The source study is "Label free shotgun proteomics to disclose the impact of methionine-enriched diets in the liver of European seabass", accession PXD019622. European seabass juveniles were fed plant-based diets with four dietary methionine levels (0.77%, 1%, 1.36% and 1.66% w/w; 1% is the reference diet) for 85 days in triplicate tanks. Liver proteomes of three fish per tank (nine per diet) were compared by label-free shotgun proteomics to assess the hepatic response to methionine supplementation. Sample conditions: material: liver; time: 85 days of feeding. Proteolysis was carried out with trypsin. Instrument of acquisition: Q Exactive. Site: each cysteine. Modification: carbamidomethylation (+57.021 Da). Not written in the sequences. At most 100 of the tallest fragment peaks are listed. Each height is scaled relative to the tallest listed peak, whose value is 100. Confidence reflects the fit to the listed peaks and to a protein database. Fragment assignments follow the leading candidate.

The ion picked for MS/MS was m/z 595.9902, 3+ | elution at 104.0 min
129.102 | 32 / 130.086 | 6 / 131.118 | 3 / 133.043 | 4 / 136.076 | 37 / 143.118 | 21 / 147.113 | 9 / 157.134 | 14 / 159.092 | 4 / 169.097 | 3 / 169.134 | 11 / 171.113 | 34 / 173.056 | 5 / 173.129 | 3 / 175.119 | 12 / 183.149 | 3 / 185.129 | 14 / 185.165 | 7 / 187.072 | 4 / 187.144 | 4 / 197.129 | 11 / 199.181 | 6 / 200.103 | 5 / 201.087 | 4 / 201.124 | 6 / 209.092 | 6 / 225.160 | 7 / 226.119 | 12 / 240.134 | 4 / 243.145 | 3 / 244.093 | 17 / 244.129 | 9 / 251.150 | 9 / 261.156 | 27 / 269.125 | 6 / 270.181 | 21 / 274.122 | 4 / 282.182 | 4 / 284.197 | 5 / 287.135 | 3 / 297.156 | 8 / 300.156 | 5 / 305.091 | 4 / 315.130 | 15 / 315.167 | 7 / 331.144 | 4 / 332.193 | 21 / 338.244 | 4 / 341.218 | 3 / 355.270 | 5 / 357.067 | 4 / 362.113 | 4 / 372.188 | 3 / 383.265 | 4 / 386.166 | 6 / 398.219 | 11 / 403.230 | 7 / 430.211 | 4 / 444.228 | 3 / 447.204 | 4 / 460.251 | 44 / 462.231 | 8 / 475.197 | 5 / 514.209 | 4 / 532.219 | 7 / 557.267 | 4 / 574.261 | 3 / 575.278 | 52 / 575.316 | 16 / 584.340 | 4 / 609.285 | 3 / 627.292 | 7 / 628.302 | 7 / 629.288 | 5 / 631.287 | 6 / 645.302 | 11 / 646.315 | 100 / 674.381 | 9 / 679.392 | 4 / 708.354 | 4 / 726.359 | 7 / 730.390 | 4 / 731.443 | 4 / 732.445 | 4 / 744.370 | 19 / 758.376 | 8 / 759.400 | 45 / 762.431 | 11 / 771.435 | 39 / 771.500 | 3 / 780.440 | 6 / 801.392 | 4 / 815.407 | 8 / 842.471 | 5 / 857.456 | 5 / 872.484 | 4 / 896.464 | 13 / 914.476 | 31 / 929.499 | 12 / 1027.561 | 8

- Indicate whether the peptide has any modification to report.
  Nope.

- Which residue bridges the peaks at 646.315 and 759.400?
  The two peaks differ by 113.085; this matches leucine or isoleucine (L/I), residue mass 113.084.

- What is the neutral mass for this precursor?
  1784.949 Da, which is the difference m/z − 1.00728 multiplied by 3.

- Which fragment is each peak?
  147.113 = y1 +K | 261.156 = y2 +N | 332.193 = y3 +A | 403.230 = y4 +A | 460.251 = y5 +G | 575.278 = y6 +D | 646.315 = y7 +A | 759.400 = y8 +L | 872.484 = y9 +L | 929.499 = y10 +G | 171.113 = b2 +VA | 270.181 = b3 +V | 383.265 = b4 +I | 744.370 = b8 | 857.456 = b9 +L | 914.476 = b10 +G | 1027.561 = b11 +L | 129.102 = y1-H2O | 130.086 = y1-NH3 | 243.145 = y2-H2O | 244.129 = y2-NH3 | 315.167 = y3-NH3 | 557.267 = y6-H2O | 628.302 = y7-H2O | 629.288 = y7-NH3 | 726.359 = b8-H2O | 896.464 = b10-H2O | 143.118 = a2 | 355.270 = a4 | 157.134 = int(LA-CO) | 173.056 = int(DG) | 185.129 = int(LA) | 187.072 = int(AD) | 200.103 = int(GAA) | 244.093 = int(ADG) | 274.122 = int(IC) | 284.197 = int(AVI) | 300.156 = int(LAD) | 305.091 = int(CGS) | 315.130 = int(ADGA) | 331.144 = int(ICG) | 341.218 = int(GLGL) | 362.113 = int(CGSG) | 430.211 = int(VICG) | 444.228 = int(AVIC) | 133.043 = imm C(cam)

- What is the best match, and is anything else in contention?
  VAVICGSGLGLLADGAANK [99%]

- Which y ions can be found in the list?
  y1, y2, y3, y4, y5, y6, y7, y8, y9 and y10.